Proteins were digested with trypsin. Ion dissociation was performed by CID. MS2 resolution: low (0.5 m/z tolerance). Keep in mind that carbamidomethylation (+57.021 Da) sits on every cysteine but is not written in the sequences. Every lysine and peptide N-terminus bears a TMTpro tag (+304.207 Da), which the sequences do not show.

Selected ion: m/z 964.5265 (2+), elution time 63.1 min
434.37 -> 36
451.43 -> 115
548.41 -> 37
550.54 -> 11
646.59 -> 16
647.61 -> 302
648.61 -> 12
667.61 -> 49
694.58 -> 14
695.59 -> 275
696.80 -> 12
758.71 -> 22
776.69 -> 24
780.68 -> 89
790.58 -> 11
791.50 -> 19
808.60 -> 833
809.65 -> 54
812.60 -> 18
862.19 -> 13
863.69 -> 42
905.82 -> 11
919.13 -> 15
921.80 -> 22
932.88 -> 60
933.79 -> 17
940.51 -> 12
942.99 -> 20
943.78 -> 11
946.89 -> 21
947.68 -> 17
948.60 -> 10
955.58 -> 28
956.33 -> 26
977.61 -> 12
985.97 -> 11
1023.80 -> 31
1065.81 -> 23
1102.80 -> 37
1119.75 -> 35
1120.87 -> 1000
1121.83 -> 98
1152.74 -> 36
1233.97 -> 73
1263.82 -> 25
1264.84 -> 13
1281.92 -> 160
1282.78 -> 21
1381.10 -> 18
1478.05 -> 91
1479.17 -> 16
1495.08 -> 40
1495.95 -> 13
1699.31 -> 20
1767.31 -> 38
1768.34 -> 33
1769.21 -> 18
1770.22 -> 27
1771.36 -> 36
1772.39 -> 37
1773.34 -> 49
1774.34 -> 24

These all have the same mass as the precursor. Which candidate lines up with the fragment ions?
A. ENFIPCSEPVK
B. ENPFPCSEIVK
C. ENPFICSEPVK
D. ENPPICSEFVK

Candidate A. b and y ions with a match: 19 for A, 7 for B, 15 for C and 8 for D.

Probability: 99%
Explained peaks: 451.43 (y1), 548.41 (b2), 550.54 (y2), 647.61 (y3), 648.61 (y3 iso1), 667.61 (a3), 695.59 (b3), 758.71 (y4-18), 776.69 (y4), 780.68 (a4), 808.60 (b4), 809.65 (b4 iso1), 863.69 (y5), 1023.80 (y6), 1065.81 (b6), 1102.80 (y7-18), 1120.87 (y7), 1121.83 (y7 iso1), 1152.74 (b7), 1233.97 (y8), 1263.82 (b8-18), 1281.92 (b8), 1282.78 (b8 iso1), 1478.05 (b10 or y10-17), 1495.08 (y10), 1495.95 (y10 iso1)